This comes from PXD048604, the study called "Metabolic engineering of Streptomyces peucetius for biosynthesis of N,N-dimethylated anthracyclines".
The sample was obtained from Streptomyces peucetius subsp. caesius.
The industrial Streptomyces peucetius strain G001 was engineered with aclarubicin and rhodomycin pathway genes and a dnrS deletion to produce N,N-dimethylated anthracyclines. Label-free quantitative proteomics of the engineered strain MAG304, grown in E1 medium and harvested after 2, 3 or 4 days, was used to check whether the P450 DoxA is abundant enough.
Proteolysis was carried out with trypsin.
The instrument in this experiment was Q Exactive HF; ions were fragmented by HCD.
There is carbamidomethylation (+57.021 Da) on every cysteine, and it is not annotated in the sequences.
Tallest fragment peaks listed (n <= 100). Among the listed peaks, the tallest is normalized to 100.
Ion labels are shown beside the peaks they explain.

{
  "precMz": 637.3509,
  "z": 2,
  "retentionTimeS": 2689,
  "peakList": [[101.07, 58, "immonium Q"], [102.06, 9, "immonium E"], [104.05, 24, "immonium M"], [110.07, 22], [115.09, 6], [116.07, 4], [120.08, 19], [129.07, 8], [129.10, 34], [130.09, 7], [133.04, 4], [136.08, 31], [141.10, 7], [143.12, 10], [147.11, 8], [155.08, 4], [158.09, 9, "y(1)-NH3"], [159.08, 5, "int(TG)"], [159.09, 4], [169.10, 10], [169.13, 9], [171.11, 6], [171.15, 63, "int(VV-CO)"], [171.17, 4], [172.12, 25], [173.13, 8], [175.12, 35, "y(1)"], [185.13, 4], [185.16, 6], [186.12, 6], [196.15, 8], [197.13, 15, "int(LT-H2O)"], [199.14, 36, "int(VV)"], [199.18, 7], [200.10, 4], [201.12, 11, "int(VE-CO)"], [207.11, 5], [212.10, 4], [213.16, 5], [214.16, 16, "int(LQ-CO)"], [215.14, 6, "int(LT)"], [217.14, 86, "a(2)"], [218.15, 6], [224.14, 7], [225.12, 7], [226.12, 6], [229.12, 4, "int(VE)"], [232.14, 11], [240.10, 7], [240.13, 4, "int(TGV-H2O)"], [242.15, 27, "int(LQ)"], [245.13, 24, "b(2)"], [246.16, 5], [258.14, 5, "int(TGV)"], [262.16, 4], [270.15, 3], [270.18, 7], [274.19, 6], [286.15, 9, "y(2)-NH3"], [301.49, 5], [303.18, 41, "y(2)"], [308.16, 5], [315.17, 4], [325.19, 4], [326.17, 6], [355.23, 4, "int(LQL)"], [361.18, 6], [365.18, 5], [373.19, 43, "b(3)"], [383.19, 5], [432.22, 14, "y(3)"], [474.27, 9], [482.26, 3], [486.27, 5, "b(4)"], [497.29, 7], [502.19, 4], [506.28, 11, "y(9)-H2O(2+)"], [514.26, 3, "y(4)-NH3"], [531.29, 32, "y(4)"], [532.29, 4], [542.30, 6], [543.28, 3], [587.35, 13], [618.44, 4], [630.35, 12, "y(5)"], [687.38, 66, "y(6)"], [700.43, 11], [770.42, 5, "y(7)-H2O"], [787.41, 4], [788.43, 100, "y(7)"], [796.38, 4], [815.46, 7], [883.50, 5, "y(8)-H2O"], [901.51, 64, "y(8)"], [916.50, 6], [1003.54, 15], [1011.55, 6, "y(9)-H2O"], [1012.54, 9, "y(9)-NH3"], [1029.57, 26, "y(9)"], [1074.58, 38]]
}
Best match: MLQLTGVVEQR
Confidence: 0.99
Not ruled out: none in contention
Mass error: +1.0 ppm
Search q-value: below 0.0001
Source protein: Elongation factor 4 (lepA, A0ABY6I518)
Stretches of unproven order: M1-L2